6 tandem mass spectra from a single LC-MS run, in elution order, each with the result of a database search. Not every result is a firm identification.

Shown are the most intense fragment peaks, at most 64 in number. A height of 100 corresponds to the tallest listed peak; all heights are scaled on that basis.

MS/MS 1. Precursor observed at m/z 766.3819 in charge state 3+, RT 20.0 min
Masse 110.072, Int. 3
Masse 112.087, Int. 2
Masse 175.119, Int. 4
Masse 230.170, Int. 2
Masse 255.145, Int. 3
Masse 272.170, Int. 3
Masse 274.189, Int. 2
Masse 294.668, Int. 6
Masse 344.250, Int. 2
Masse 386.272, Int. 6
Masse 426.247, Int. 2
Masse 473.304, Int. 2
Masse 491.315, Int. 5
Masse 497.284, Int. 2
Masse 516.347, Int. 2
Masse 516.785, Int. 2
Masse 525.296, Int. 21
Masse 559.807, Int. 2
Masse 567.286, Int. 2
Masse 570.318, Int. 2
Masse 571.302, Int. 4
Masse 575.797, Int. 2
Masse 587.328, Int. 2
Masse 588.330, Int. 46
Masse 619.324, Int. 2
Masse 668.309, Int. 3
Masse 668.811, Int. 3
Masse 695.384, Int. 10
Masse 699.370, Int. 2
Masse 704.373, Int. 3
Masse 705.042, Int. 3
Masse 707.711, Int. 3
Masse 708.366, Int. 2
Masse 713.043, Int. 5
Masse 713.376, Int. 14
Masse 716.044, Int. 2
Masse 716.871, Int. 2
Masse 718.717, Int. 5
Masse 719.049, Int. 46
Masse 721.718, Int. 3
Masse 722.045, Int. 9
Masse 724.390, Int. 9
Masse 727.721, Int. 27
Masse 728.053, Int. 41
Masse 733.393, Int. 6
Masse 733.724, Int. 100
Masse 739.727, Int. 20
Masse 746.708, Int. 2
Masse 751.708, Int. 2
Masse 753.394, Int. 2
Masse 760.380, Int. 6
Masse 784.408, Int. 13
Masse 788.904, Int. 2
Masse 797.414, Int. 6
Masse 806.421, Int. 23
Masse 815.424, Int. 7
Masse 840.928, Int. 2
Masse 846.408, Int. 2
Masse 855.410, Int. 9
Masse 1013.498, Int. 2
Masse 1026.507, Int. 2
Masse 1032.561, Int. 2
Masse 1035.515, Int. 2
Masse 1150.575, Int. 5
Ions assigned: 175.119: y1 +R; 272.170: y2 +P; 497.284: y4 +PQ; 695.384: y6 +PT; 426.247: y7^2 +R; 525.296: y9^2 +PT; 855.410: y15^2; 386.272: b1 +(+229.16)-R; 473.304: b2 +S; 255.145: y2-NH3; 1032.561: y9-NH3; 516.785: y9-NH3^2; 559.807: y10-H3PO4^2; 806.421: y15-H3PO4^2; 846.408: y15-H2O^2; 570.318: b3-NH3; 724.390: b5-NH3; 733.393: prec-H3PO4^3; 760.380: prec-NH3^3; 110.072: H immonium; 112.087: R-NH3 immonium; 230.170: tag ion; 733.724: prec-H3PO4^3 isotope
Best hit: (+229.16)-RSNGPTHTS(+79.97)PTRPTPQPR with an M+1 precursor
ID confidence: 0.60
Other possibilities: (+229.16)-RS(+79.97)N(+0.98)GPTHTSPTRPTPQPR 0.25
Protein's organism: Mus musculus

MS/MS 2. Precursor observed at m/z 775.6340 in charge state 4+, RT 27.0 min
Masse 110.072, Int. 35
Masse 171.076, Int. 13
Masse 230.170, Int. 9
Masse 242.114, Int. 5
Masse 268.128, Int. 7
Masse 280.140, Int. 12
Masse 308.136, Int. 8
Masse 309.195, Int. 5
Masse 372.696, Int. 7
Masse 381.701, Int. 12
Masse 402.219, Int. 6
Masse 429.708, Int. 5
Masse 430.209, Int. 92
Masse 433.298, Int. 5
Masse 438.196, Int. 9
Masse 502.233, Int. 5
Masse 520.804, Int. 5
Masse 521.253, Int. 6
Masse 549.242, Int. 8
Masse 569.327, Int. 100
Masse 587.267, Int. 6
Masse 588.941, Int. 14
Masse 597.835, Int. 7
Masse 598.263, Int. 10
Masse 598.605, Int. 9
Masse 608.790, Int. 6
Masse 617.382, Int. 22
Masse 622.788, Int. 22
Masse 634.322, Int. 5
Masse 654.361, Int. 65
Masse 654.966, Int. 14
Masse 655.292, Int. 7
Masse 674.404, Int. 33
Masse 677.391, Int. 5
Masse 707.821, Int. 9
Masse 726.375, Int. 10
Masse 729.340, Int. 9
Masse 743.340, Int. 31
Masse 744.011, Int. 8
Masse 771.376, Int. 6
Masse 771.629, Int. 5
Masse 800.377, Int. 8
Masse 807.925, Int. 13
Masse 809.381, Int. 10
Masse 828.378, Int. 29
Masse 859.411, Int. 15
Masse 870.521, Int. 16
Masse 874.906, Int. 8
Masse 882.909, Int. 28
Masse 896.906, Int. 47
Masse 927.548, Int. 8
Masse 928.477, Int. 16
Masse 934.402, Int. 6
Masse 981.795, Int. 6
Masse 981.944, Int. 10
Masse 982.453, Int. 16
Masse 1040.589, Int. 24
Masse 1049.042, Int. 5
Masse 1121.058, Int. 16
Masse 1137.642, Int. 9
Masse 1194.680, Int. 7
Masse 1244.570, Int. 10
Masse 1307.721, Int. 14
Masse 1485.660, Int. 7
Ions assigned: 433.298: y2 +GK(+229.16); 617.382: y4 +PS; 309.195: y4^2; 674.404: y5 +G; 870.521: y7 +PV; 927.548: y8 +G; 1121.058: y23^2; 402.219: b2 +(+229.16)-GD; 372.696: b5^2 +RGE; 859.411: b6 +N(+0.98); 430.209: b6^2; 809.381: b24^3; 828.378: b25^3 +G; 726.375: b5-H2O; 771.376: prec-NH3^4; 242.114: int(GPS); 110.072: H immonium; 230.170: tag ion; 771.629: prec-NH3^4 isotope
Best hit: (+229.16)-GDRGEN(+0.98)GS(+79.97)PGAPGAPGHPGPPGPVGPSGK(+229.16)
ID confidence: 0.90
Theoretical neutral mass: 3098.4977 Da
Protein's organism: Mus musculus
Residues the ladder does not order: G1-D2, R3-E5, G7-P21, P23-V24, P26-S27, G28-K29

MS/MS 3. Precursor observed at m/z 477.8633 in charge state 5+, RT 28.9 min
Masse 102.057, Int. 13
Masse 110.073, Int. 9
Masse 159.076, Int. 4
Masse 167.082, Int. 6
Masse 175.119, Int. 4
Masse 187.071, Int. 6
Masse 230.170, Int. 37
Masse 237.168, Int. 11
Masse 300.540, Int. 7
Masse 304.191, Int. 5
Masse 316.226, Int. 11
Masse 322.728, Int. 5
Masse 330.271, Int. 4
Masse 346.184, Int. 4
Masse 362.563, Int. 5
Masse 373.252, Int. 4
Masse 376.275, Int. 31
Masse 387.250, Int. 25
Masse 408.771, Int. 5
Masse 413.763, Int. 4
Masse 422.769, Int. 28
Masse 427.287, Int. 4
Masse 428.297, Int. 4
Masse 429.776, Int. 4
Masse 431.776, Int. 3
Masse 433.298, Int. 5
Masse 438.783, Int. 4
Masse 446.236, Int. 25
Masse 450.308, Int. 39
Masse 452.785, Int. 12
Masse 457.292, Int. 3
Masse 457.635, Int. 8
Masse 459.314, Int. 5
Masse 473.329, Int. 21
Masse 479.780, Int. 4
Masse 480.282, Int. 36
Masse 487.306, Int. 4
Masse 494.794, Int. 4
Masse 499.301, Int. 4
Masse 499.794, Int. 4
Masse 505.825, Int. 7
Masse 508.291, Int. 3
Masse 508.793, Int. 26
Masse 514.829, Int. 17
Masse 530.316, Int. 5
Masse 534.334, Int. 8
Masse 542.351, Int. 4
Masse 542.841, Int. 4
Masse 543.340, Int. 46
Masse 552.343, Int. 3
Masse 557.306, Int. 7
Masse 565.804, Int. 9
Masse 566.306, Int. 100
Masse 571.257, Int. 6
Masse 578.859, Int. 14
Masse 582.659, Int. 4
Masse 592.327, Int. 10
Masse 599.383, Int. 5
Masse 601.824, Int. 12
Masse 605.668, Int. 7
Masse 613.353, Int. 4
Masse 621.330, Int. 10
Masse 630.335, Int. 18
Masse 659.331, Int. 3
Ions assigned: 376.275: y1 +K(+229.16); 473.329: y2 +P; 237.168: y2^2; 499.301: y4^2 +K(+229.16)S(+79.97); 592.327: y6^2 +GE; 322.728: b2^2 +(+229.16)-GK(+229.16); 387.250: b3^2 +E; 422.769: b4^2 +A; 480.282: b5^2 +N(+0.98); 508.793: b6^2 +G; 566.306: b7^2 +D; 601.824: b8^2 +A; 630.335: b9^2 +G; 582.659: b11^3 +EK(+229.16); 542.351: y3-H3PO4; 450.308: y4-H3PO4^2; 514.829: y5-H3PO4^2; 543.340: y6-H3PO4^2; 578.859: y7-H3PO4^2; 413.763: b4-H2O^2; 557.306: b7-H2O^2; 621.330: b9-H2O^2; 159.076: int(AN(+0.98)-CO); 187.071: int(AN(+0.98)); 459.314: int(K(+229.16)E-CO); 487.306: int(K(+229.16)E); 102.057: E immonium; 230.170: tag ion
Best hit: (+229.16)-GK(+229.16)EAN(+0.98)GDAGEK(+229.16)S(+79.97)PK(+229.16)
ID confidence: 0.90
Theoretical neutral mass: 2384.2760 Da
Protein's organism: Mus musculus
Residues the ladder does not order: G1-K2

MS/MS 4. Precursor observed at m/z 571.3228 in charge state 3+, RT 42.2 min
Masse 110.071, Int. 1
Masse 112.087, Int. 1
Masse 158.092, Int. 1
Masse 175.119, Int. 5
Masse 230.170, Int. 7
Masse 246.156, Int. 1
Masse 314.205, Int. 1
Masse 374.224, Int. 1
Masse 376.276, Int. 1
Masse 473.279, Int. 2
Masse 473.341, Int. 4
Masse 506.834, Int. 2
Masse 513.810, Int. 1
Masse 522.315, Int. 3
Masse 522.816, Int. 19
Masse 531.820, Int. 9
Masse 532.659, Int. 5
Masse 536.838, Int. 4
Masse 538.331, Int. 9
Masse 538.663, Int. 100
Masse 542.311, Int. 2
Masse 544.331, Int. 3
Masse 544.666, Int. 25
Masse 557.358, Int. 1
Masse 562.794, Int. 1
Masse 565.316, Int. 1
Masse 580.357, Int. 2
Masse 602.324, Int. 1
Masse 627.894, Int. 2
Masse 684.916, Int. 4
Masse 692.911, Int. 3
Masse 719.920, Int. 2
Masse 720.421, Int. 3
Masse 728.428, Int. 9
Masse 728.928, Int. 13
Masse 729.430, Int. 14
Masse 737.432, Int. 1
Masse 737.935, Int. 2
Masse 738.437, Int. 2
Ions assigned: 175.119: y1 +R; 246.156: y2 +A; 473.279: y4 +LN; 602.324: y5 +E; 536.838: y7^2 +LK(+229.16); 374.224: b2 +(+229.16)-GS; 158.092: y1-NH3; 542.311: b4-H3PO4; 506.834: b6-H3PO4^2; 627.894: b8-H3PO4^2; 684.916: b9-H3PO4^2; 538.663: prec-H3PO4^3; 565.316: prec-H2O^3; 112.087: R-NH3 immonium; 230.170: tag ion
Best hit: (+229.16)-GSVS(+79.97)LK(+229.16)ELNAR
ID confidence: 0.90
Other possibilities: (+229.16)-GS(+79.97)VSLK(+229.16)ELNAR 0.05
These differ only in where the modification sits.
Theoretical neutral mass: 1710.9435 Da
Protein's organism: Mus musculus
Residues the ladder does not order: G1-S2, V3-S4, L5-K6, L8-N9

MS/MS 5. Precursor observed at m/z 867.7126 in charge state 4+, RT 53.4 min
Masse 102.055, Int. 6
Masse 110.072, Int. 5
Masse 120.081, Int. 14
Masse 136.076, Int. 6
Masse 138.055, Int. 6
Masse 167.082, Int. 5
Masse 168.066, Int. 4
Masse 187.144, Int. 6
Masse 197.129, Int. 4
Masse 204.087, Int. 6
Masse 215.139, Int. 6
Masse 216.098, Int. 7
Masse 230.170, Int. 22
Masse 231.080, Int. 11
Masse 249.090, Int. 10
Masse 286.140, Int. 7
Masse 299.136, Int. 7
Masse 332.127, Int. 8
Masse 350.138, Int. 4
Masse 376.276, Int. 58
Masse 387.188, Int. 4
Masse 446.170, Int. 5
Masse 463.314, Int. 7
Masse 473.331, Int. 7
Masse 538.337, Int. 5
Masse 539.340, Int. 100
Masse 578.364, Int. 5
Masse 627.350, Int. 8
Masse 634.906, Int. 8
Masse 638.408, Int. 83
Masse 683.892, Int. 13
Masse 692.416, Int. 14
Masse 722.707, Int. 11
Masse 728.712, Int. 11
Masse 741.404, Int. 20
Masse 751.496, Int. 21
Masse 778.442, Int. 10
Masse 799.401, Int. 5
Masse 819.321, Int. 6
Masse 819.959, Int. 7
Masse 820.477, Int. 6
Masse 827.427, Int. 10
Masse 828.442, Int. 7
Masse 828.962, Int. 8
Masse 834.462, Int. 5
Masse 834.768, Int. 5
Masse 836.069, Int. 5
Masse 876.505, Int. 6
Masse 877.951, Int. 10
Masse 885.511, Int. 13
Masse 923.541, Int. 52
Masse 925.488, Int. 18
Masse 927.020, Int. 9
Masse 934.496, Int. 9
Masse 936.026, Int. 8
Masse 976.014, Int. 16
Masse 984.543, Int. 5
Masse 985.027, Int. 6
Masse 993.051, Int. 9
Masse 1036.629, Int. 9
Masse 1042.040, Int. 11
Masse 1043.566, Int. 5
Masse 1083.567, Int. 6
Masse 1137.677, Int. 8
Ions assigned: 376.276: y1 +K(+229.16); 539.340: y2 +Y; 638.408: y3 +V; 751.496: y4 +I; 923.541: y6 +GD; 1036.629: y7 +L; 1137.677: y8 +T; 627.350: b7^2; 683.892: b8^2 +L; 741.404: b9^2 +N(+0.98); 827.427: b11^2 +GD; 877.951: b12^2 +T; 934.496: b13^2 +I; 985.027: b14^2 +T; 1042.040: b15^2 +N; 463.314: b5-H3PO4^2; 578.364: b7-H3PO4^2; 634.906: b8-H3PO4^2; 692.416: b9-H3PO4^2; 778.442: b11-H3PO4^2; 828.962: b12-H3PO4^2; 885.511: b13-H3PO4^2; 925.488: b13-H2O^2; 936.026: b14-H3PO4^2; 976.014: b14-H2O^2; 993.051: b15-H3PO4^2; 1083.567: b16-H2O^2; 187.144: int(TI-CO); 197.129: int(TI-H2O); 215.139: int(TI); 216.098: int(TN); 231.080: int(TM(+15.99)-H2O); 249.090: int(TM(+15.99)); 286.140: int(LN(+0.98)G); 332.127: int(TM(+15.99)T-H2O); 350.138: int(TM(+15.99)T); 387.188: int(GDTI); 102.055: E immonium; 136.076: Y immonium; 230.170: tag ion
Best hit: (+229.16)-GIK(+229.16)S(+79.97)VTELN(+0.98)GDTITNTM(+15.99)TLGDIVYK(+229.16)
ID confidence: 0.90
Theoretical neutral mass: 3466.8127 Da
Protein's organism: Mus musculus
Residues the ladder does not order: G1-E7, G10-D11, T16-M17, G20-D21

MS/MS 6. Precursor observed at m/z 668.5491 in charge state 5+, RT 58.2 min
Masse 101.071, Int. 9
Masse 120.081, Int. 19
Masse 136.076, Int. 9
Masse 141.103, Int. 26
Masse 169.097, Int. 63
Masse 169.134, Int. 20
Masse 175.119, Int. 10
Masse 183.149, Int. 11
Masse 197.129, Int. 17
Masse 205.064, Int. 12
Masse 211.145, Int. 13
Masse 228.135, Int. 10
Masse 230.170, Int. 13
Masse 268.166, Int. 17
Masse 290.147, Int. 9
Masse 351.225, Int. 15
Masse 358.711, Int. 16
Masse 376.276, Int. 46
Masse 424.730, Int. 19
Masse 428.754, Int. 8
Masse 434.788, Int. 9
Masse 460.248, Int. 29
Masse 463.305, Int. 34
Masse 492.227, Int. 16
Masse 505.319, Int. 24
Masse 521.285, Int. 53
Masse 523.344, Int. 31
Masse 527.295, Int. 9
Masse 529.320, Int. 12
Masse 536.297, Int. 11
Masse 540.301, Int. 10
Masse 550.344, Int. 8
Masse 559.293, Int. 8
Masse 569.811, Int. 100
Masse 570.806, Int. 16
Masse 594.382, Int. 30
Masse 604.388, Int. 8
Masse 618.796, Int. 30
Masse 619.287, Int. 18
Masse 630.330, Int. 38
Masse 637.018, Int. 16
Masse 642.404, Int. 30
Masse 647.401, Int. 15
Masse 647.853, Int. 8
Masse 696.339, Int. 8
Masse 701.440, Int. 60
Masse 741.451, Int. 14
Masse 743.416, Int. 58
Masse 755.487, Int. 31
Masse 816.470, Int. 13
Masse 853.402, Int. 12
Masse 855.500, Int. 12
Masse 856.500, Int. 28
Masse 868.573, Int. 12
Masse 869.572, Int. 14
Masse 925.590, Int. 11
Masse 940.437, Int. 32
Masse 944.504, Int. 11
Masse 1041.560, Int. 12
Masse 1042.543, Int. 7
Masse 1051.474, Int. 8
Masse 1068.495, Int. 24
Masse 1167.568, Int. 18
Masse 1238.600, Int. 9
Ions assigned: 376.276: y1 +K(+229.16); 463.305: y2 +S; 550.344: y3 +S; 559.293: b3 +(+229.16)-EAE; 630.330: b4 +A; 743.416: b5 +L; 856.500: b6 +L; 358.711: y5-H3PO4^2; 101.071: Q immonium; 230.170: tag ion
Best hit: (+229.16)-EAEALLQSMGLTTDSPIVPPPM(+15.99)S(+79.97)PSSK(+229.16) with an M+1 precursor
ID confidence: 0.45
Other possibilities: (+229.16)-EAEALLQSM(+15.99)GLT(+79.97)TDSPIVPPPMSPSSK(+229.16) with an M+1 precursor 0.20; (+229.16)-EAEALLQSMGLTTDS(+79.97)PIVPPPM(+15.99)SPSSK(+229.16) with an M+1 precursor 0.10; (+229.16)-EAEALLQS(+79.97)MGLTTDSPIVPPPM(+15.99)SPSSK(+229.16) with an M+1 precursor 0.10
These differ only in where the modification sits.
Protein's organism: Mus musculus

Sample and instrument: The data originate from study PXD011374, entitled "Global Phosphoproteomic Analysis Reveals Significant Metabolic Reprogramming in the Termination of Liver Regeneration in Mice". Organism(s): Mus musculus. The protease here was trypsin. Run on Q Exactive Plus, fragmented with HCD.